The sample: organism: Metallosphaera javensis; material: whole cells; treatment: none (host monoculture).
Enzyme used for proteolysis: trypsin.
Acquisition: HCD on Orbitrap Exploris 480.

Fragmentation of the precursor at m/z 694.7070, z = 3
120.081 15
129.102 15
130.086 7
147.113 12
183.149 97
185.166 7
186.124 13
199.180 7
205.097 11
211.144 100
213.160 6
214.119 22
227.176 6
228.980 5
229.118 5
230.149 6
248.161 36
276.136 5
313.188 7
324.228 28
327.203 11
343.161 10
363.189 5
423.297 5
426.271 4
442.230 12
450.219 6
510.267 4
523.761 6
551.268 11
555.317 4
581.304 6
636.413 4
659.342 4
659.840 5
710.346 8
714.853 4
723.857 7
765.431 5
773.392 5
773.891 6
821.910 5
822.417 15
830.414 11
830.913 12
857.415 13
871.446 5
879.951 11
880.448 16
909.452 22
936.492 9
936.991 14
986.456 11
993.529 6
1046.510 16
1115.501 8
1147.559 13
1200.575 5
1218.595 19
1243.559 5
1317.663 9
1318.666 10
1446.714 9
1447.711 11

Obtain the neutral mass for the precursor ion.
That works out to 2081.099 Da: (m/z − 1.00728) × 3.

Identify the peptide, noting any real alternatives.
PLIVNVEVATHSGTITSDTK (prob. 0.99)

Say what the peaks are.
[(147.113, "y1"), (248.161, "y2"), (363.189, "y3"), (450.219, "y4"), (551.268, "y5"), (276.136, "y5²⁺"), (822.417, "y8"), (909.452, "y9"), (1046.510, "y10"), (523.761, "y10²⁺"), (1147.559, "y11"), (1218.595, "y12"), (1317.663, "y13"), (659.342, "y13²⁺"), (1446.714, "y14"), (723.857, "y14²⁺"), (773.392, "y15²⁺"), (830.414, "y16²⁺"), (879.951, "y17²⁺"), (936.492, "y18²⁺"), (211.144, "b2"), (324.228, "b3"), (423.297, "b4"), (636.413, "b6"), (129.102, "y1-H2O"), (130.086, "y1-NH3"), (230.149, "y2-H2O"), (1200.575, "y12-H2O"), (714.853, "y14-H2O²⁺"), (183.149, "a2"), (185.166, "internal IV-CO"), (186.124, "internal VN-CO"), (199.180, "internal LI-CO"), (213.160, "internal IV"), (214.119, "internal VN"), (227.176, "internal LI"), (229.118, "internal VE"), (313.188, "internal VNV"), (327.203, "internal IVN"), (343.161, "internal NVE"), (426.271, "internal IVNV"), (442.230, "internal VNVE"), (659.840, "y13²⁺ 13C"), (773.891, "y15²⁺ 13C"), (830.913, "y16²⁺ 13C"), (880.448, "y17²⁺ 13C"), (936.991, "y18²⁺ 13C"), (1318.666, "y13 13C"), (1447.711, "y14 13C")]

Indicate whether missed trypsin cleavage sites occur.
No, none.

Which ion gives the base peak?
mz=211.144; ion=b2; description=the first 2 residues (PL), charge 1+

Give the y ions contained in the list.
y1, y2, y3, y4, y5, y8, y9, y10, y11, y12, y13, y14, y15, y16, y17 and y18.